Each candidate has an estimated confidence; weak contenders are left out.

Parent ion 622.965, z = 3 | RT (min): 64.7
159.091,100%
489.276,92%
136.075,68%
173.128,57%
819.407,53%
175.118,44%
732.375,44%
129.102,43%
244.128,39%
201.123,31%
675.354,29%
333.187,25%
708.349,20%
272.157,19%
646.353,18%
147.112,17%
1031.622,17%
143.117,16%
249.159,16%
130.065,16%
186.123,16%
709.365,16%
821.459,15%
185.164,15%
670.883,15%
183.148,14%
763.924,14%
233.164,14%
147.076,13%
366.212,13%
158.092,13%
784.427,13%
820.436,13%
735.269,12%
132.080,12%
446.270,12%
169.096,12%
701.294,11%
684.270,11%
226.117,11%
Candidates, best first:
1. SIWGM(+15.99)ATGDISGWGVSAR: 90%
Modifications: oxidation on M5
Bond coverage: 7 of 17
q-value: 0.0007
Observed mass: 1865.873 Da
Residues the ladder does not order: S1-I2, W3-I10, G14-V15, S16-A17
Ion assignments:
159.091,100% imm(W)
489.276,92% y5
136.075,68% n/a
173.128,57% a2
819.407,53% y8
175.118,44% y1
732.375,44% y7
129.102,43% n/a
244.128,39% int GVS
201.123,31% b2
675.354,29% y6
333.187,25% y3
708.349,20% n/a
272.157,19% n/a
646.353,18% n/a
147.112,17% n/a
1031.622,17% n/a
143.117,16% n/a
249.159,16% n/a
130.065,16% n/a
186.123,16% n/a
709.365,16% n/a
821.459,15% n/a
185.164,15% n/a
670.883,15% n/a
183.148,14% n/a
763.924,14% n/a
233.164,14% n/a
147.076,13% n/a
366.212,13% n/a
158.092,13% y1-17
784.427,13% n/a
820.436,13% n/a
735.269,12% n/a
132.080,12% n/a
446.270,12% n/a
169.096,12% n/a
701.294,11% n/a
684.270,11% n/a
226.117,11% int GVS-18

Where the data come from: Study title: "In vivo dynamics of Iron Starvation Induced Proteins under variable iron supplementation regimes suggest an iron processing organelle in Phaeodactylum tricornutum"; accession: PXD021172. Material from Phaeodactylum tricornutum was analysed. The sample: material: cells. Cleavage enzyme: trypsin. Instrument | Q Exactive Plus.